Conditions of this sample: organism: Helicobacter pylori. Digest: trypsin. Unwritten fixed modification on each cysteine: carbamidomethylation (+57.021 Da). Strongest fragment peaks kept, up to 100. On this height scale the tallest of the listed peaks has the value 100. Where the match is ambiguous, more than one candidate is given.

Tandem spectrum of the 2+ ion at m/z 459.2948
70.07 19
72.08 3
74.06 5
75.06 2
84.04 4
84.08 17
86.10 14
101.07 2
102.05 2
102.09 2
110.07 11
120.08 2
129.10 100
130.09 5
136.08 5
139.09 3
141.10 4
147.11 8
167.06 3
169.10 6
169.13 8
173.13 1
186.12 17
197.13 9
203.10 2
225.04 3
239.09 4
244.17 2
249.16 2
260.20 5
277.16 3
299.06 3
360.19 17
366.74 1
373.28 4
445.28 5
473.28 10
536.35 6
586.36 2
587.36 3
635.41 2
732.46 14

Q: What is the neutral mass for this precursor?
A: By the relation M = (m/z − 1.00728) × 2, M is 916.575 Da.

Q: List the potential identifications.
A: GKPVYILK
Probability: 99%

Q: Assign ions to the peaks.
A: 70.07 [immonium P]; 72.08 [immonium V]; 84.08 [immonium K-NH3]; 86.10 [immonium L/I]; 129.10 [y1-H2O]; 130.09 [y1-NH3]; 136.08 [immonium Y]; 147.11 [y1]; 169.10 [b2-NH3]; 186.12 [b2]; 260.20 [y2]; 360.19 [int. PVY]; 366.74 [y6(2+)]; 373.28 [y3]; 473.28 [int. PVYI]; 536.35 [y4]; 586.36 [int. PVYIL]; 635.41 [y5]; 732.46 [y6]

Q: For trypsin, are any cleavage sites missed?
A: There are none.

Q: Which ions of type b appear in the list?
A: b2.

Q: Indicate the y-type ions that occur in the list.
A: y1, y2, y3, y4, y5 and y6.

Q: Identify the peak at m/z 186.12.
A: The signal at m/z 186.12 corresponds to b2, namely the first 2 residues (GK), charge 1+.